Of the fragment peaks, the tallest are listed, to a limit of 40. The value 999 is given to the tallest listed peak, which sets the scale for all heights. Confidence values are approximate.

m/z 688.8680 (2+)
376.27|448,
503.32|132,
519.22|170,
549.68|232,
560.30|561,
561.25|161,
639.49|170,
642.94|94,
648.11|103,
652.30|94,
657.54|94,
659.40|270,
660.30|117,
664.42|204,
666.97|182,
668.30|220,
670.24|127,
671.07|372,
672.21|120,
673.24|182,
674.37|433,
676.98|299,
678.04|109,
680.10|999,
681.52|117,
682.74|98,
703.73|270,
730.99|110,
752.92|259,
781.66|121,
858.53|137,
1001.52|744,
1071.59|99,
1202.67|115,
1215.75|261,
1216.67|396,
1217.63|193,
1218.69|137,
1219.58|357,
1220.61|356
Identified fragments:
- b1, 376.27
- y4, 519.22
- y5, 648.11
- prec-H2O²⁺, 680.10
- b5, 858.53
- y8, 1001.52
- b7, 1071.59
- b8, 1202.67
Proposed sequence: [+304.2071]-APQQENVMR (0.98)
Modified residues: a TMTpro tag on the N-terminus
Theoretical neutral mass: 1375.7203 Da
Precursor mass error: +0.9 ppm
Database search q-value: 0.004
Protein's organism: Drosophila melanogaster

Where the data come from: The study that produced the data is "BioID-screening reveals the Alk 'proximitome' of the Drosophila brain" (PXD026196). This one is from Drosophila melanogaster. Experimental condition: material: larval brain; extract: streptavidin pull-down of biotinylated proteins. Protease used: trypsin. Instrument: Orbitrap Fusion Lumos; fragmentation: CID. Fragment m/z values are accurate only to about 0.5.